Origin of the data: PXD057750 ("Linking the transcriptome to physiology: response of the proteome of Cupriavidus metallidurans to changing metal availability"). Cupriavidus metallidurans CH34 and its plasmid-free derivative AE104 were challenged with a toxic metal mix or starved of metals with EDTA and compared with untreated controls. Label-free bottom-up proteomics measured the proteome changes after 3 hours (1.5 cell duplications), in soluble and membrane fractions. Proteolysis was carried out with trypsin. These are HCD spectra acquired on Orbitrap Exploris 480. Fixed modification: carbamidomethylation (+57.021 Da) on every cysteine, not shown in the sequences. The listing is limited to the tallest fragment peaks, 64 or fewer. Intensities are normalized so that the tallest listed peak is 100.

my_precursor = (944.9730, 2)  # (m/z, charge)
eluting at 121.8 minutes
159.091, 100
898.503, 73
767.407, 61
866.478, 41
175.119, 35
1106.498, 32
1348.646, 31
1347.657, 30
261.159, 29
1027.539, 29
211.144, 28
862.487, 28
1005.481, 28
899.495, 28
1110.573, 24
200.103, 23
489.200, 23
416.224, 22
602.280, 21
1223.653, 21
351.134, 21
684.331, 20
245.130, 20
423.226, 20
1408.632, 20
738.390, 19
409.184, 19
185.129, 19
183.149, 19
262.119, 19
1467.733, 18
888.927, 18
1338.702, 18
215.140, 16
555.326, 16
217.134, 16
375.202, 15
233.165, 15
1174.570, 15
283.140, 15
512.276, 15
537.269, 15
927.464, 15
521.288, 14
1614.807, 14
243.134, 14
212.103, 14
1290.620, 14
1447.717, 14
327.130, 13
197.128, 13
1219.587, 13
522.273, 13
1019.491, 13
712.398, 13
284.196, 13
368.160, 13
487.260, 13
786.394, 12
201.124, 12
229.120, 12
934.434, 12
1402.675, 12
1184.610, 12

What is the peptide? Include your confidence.
1. LPFEDLM[Oxidation]EPAIEIAER	very high

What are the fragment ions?
898.503	y8
175.119	y1
1027.539	y9
211.144	b2
1110.573	y10-CH4SO
602.280	b5
1223.653	y11-CH4SO
183.149	a2
1467.733	y13-CH4SO
375.202	y3
1174.570	y10
1614.807	y14-CH4SO
712.398	y6-H2O
487.260	b4
1402.675	y12